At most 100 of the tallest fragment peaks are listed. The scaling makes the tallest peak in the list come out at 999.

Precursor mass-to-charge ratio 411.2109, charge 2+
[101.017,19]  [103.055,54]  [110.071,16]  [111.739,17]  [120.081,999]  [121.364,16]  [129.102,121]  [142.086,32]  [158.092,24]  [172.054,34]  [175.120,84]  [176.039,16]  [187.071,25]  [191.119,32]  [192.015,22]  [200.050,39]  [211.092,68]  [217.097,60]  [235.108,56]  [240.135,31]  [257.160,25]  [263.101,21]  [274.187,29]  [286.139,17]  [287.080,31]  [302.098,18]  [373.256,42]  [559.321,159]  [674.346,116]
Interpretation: FDGEVVR
Posterior probability: 98%
Formula: C36H56N10O12 | Explained intensity: 73% | Backbone bonds with an ion: 5 of 6 | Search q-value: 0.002 | Source protein: DUF2889 domain-containing protein (H16_A0546, Q0KE76)
Annotation: 120.081 immonium F, 158.092 y1-NH3, 175.120 y1, 187.071 internal GE, 235.108 a2, 257.160 y2-NH3, 263.101 b2, 274.187 y2, 286.139 internal GEV, 302.098 internal DGE, 373.256 y3, 559.321 y5, 674.346 y6

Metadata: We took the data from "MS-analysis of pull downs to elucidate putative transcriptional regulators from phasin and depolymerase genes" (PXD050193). Source organism: Cupriavidus necator H16. Sample conditions: strain: Re2058/pCB113 (derived from H16); material: promoter pull-down eluate from crude protein extract; medium: mineral salts medium with canola oil and urea; treatment: promoter DNA pull-down. Protease for the digest: trypsin. Which instrument? Q Exactive HF. The software merged each recognised isotope cluster into one peak at charge 1.